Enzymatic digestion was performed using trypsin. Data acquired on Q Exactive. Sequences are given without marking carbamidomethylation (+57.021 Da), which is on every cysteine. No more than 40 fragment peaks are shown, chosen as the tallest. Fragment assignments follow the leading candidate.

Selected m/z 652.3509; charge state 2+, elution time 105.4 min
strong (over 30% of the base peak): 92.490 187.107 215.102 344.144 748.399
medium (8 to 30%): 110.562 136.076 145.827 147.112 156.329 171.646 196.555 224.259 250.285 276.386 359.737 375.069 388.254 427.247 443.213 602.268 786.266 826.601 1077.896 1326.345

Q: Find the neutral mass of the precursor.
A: A neutral mass of 1302.687 Da follows from (m/z − 1.00728) × 2.

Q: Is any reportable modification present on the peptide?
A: Modifications to report: none.

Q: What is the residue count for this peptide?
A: The peptide is 11 residues long.

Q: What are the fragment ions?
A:
147.112 → y1
187.107 → a2
215.102 → b2
344.144 → b3
388.254 → y3
443.213 → b4
748.399 → y6

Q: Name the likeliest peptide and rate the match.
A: DVEVLMQTLQK, 99%

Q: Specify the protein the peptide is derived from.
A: Copper transport protein ATOX1 (atox1, Q53HX5), residues 47 to 57.